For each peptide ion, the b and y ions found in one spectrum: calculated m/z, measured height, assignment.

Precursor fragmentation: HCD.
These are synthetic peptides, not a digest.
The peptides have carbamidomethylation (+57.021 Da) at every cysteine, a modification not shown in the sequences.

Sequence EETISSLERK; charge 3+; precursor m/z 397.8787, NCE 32
147.113/8.00 <y(1)>; 152.111/3.00 <y(2)(2+)>; 259.092/3.00 <b(2)>; 273.174/10.00 <y(4)(2+)>
303.214/16.00 <y(2)>; 316.690/25.00 <y(5)(2+)>; 360.206/68.99 <y(6)(2+)>; 416.748/13.00 <y(7)(2+)>
432.257/34.01 <y(3)>; 467.272/7.00 <y(8)(2+)>; 545.341/36.01 <y(4)>; 632.373/33.01 <y(5)>
719.405/100.00 <y(6)>; 832.489/4.00 <y(7)>

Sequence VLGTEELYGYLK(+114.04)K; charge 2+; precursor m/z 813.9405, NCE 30
147.113/18.01 <y(1)>; 213.160/49.00 <b(2)>; 270.181/17.00 <b(3)>; 371.229/13.00 <b(4)>
389.251/54.00 <y(2)>; 500.271/6.00 <b(5)>; 502.335/34.01 <y(3)>; 629.314/12.00 <b(6)>
665.398/27.00 <y(4)>; 707.864/10.00 <y(11)(2+)>; 722.420/93.02 <y(5)>; 742.398/6.00 <b(7)>
764.406/12.00 <y(12)(2+)>; 885.483/100.00 <y(6)>; 905.461/3.00 <b(8)>; 998.567/42.99 <y(7)>
1125.546/3.00 <b(10)>; 1127.609/34.01 <y(8)>; 1238.630/4.00 <b(11)>; 1256.652/28.00 <y(9)>
1357.700/6.00 <y(10)>; 1414.721/52.00 <y(11)>; 1527.805/5.00 <y(12)>

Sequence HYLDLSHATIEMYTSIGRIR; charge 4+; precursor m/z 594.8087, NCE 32
175.119/11.47 <y(1)>; 301.130/31.15 <b(2)>; 351.224/1.64 <y(6)(2+)>; 401.748/1.64 <y(7)(2+)>
414.214/1.64 <b(3)>; 433.711/37.70 <b(7)(2+)>; 469.230/16.39 <b(8)(2+)>; 483.280/3.28 <y(8)(2+)>
519.754/11.47 <b(9)(2+)>; 529.241/22.95 <b(4)>; 548.800/16.39 <y(9)(2+)>; 549.959/32.79 <y(14)(3+)>
578.970/8.20 <y(15)(3+)>; 613.322/29.52 <y(10)(2+)>; 616.665/11.47 <y(16)(3+)>; 640.817/11.47 <b(11)(2+)>
642.325/8.20 <b(5)>; 655.007/8.20 <y(17)(3+)>; 669.864/29.52 <y(11)(2+)>; 692.702/24.58 <y(18)(3+)>
720.387/95.07 <y(12)(2+)>; 729.357/31.15 <b(6)>; 747.056/27.88 <y(19)(3+)>; 755.906/100.00 <y(13)(2+)>
824.435/16.39 <y(14)(2+)>; 867.951/18.03 <y(15)(2+)>; 924.493/4.92 <y(16)(2+)>; 982.007/8.20 <y(17)(2+)>

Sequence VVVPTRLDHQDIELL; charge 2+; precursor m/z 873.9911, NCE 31
132.102/4.35 <y(1)>; 199.144/82.62 <b(2)>; 245.186/6.52 <y(2)>; 298.213/15.22 <b(3)>
374.229/1.09 <y(3)>; 509.296/3.26 <b(9)(2+)>; 573.325/11.96 <b(10)(2+)>; 630.838/91.31 <b(11)(2+)>
652.414/2.17 <b(6)>; 687.380/35.86 <b(12)(2+)>; 725.388/8.70 <y(12)(2+)>; 730.398/2.17 <y(6)>
751.902/100.00 <b(13)(2+)>; 765.498/2.17 <b(7)>; 774.923/8.70 <y(13)(2+)>; 808.444/25.00 <b(14)(2+)>
867.457/3.26 <y(7)>; 880.525/15.22 <b(8)>; 1017.584/14.14 <b(9)>; 1145.643/5.44 <b(10)>
1260.670/6.52 <b(11)>; 1373.754/3.26 <b(12)>; 1449.770/18.48 <y(12)>; 1502.796/2.17 <b(13)>
1548.838/2.17 <y(13)>

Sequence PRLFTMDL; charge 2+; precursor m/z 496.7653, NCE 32
132.102/81.98 <y(1)>; 247.129/52.98 <y(2)>; 254.161/14.00 <b(2)>; 308.184/10.00 <b(5)(2+)>
367.245/7.00 <b(3)>; 431.218/12.00 <b(7)(2+)>; 514.314/31.01 <b(4)>; 615.361/72.02 <b(5)>
746.402/42.99 <b(6)>; 861.429/100.00 <b(7)>

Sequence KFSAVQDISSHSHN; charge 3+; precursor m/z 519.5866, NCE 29
133.061/37.99 <y(1)>; 247.609/7.00 <y(4)(2+)>; 267.158/1.00 <b(5)(2+)>; 270.120/12.00 <y(2)>
276.171/11.00 <b(2)>; 291.125/9.00 <y(5)(2+)>; 331.187/7.00 <b(6)(2+)>; 334.641/18.99 <y(6)(2+)>
357.152/17.00 <y(3)>; 363.203/3.00 <b(3)>; 388.701/14.00 <b(7)(2+)>; 391.183/35.01 <y(7)(2+)>
434.240/15.00 <b(4)>; 445.243/1.00 <b(8)(2+)>; 448.696/8.00 <y(8)(2+)>; 488.759/4.00 <b(9)(2+)>
494.211/17.00 <y(4)>; 512.726/15.00 <y(9)(2+)>; 533.308/41.99 <b(5)>; 562.260/14.00 <y(10)(2+)>
581.243/30.00 <y(5)>; 597.779/9.00 <y(11)(2+)>; 600.804/2.00 <b(11)(2+)>; 641.295/52.98 <y(12)(2+)>
661.367/7.00 <b(6)>; 668.275/100.00 <y(6)>; 712.849/14.00 <b(13)(2+)>; 714.829/50.98 <y(13)(2+)>
776.394/74.02 <b(7)>; 781.359/14.00 <y(7)>; 889.478/5.00 <b(8)>; 896.386/25.00 <y(8)>
1024.444/9.00 <y(9)>; 1123.513/2.00 <y(10)>

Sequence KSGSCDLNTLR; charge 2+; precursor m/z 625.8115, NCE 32
175.119/17.00 <y(1)>; 216.134/91.02 <b(2)>; 273.156/1.00 <b(3)>; 288.203/100.00 <y(2)>
389.251/2.00 <y(3)>; 503.294/5.00 <y(4)>; 518.248/27.00 <y(9)(2+)>; 616.378/16.00 <y(5)>
635.245/5.00 <b(6)>; 731.405/6.00 <y(6)>; 862.372/1.00 <b(8)>; 891.435/8.00 <y(7)>
963.420/25.00 <b(9)>; 978.467/10.00 <y(8)>; 1035.489/30.00 <y(9)>; 1076.504/1.00 <b(10)>
1122.521/56.01 <y(10)>

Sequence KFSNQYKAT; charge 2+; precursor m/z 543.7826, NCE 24
120.066/21.00 <y(1)>; 191.103/18.99 <y(2)>; 276.171/8.00 <b(2)>; 319.198/9.00 <y(3)>
448.735/9.00 <b(7)(2+)>; 482.261/5.00 <y(4)>; 484.253/100.00 <b(8)(2+)>; 605.304/8.00 <b(5)>
768.367/27.00 <b(6)>; 811.394/13.00 <y(7)>; 896.462/29.00 <b(7)>; 958.463/21.00 <y(8)>
967.500/11.00 <b(8)>

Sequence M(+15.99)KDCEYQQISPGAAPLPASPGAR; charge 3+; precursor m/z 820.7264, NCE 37
175.119/7.00 <y(1)>; 244.135/1.00 <y(5)(2+)>; 276.138/5.00 <b(2)>; 328.180/17.00 <y(7)(2+)>
384.722/1.00 <y(8)(2+)>; 391.165/3.00 <b(3)>; 400.230/14.00 <y(4)>; 422.154/2.00 <b(6)(2+)>
433.248/1.00 <y(9)(2+)>; 486.184/5.00 <b(7)(2+)>; 487.262/12.00 <y(5)>; 550.213/6.00 <b(8)(2+)>
551.195/3.00 <b(4)>; 558.299/8.00 <y(6)>; 581.322/2.00 <y(13)(2+)>; 650.271/1.00 <b(10)(2+)>
655.352/68.02 <y(7)>; 680.238/10.00 <b(5)>; 768.436/7.00 <y(8)>; 843.301/8.00 <b(6)>
865.489/100.00 <y(9)>; 936.526/17.00 <y(10)>; 971.360/6.00 <b(7)>; 1007.563/5.00 <y(11)>
1064.585/9.00 <y(12)>; 1099.418/5.00 <b(8)>; 1161.637/34.01 <y(13)>; 1212.502/2.00 <b(9)>
1248.670/13.00 <y(14)>; 1299.534/1.00 <b(10)>; 1361.754/2.00 <y(15)>

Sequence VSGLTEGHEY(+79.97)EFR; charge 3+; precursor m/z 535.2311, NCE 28
175.119/5.00 <y(1)>; 187.108/14.00 <b(2)>; 226.119/5.00 <y(3)(2+)>; 244.129/2.00 <b(3)>
322.187/11.00 <y(2)>; 480.684/6.00 <y(6)(2+)>; 509.195/12.00 <y(7)(2+)>; 573.716/6.00 <y(8)(2+)>
624.240/37.01 <y(9)(2+)>; 680.782/12.00 <y(10)(2+)>; 694.260/5.00 <y(4)>; 709.293/71.00 <y(11)(2+)>
752.809/100.00 <y(12)(2+)>; 823.302/7.00 <y(5)>; 960.361/7.00 <y(6)>; 1017.383/14.00 <y(7)>
1146.425/4.00 <y(8)>; 1247.473/5.00 <y(9)>